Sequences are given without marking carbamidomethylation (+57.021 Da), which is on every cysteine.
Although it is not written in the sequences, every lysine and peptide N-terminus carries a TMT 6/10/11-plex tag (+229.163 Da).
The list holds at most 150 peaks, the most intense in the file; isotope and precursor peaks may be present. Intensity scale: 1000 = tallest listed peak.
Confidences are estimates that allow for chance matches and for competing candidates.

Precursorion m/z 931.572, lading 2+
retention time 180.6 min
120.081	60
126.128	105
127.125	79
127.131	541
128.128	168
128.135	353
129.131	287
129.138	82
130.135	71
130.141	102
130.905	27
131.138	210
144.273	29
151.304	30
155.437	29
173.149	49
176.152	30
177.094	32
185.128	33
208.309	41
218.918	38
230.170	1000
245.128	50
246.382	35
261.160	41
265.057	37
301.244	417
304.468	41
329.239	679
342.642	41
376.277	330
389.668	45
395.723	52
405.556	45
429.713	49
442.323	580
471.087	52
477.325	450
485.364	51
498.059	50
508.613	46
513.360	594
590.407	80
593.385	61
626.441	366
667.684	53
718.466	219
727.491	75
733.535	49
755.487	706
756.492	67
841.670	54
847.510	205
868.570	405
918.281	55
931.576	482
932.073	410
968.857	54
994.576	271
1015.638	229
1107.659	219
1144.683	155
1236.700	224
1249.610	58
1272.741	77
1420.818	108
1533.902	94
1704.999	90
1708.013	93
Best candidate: VLALELFEQITK
Confidence: secure
Could also be: none found
Formula: C82[13C]8H150N16[15N]2O23
Monoisotopic mass: 1861.1330 Da
Bonds covered: 11 of 11
From protein: Interferon-induced, double-stranded RNA-activated protein kinase (EIF2AK2, P19525)
Position in protein: 389-400
Measured neutral mass: 1861.129 Da
Assigned peaks:
- 376.277: y1 +K
- 477.325: y2 +T
- 590.407: y3 +I
- 718.466: y4 +Q
- 847.510: y5 +E
- 994.576: y6 +F
- 1107.659: y7 +L
- 1236.700: y8 +E
- 1420.818: y10 +AL
- 1533.902: y11 +L
- 329.239: b1 +V
- 442.323: b2 +L
- 513.360: b3 +A
- 626.441: b4 +L
- 755.487: b5 +E
- 868.570: b6 +L
- 1015.638: b7 +F
- 1144.683: b8 +E
- 1272.741: b9 +Q
- 301.244: a1
- 485.364: a3
- 727.491: a5
- 931.576: precursor(2+)
- 185.128: internal-LA
- 261.160: internal-LF
- 120.081: F immonium
- 230.170: tag ion
- 126.128: reporter
- 127.125: reporter
- 127.131: reporter
- 128.128: reporter
- 128.135: reporter
- 129.131: reporter
- 129.138: reporter
- 130.135: reporter
- 130.141: reporter
- 131.138: reporter
- 756.492: b5 13C
- 932.073: precursor(2+) 13C

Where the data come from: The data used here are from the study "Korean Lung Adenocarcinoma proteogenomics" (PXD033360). organism=Homo sapiens. Digest: trypsin. The measurements used Q Exactive as the mass spectrometer and HCD for fragmentation.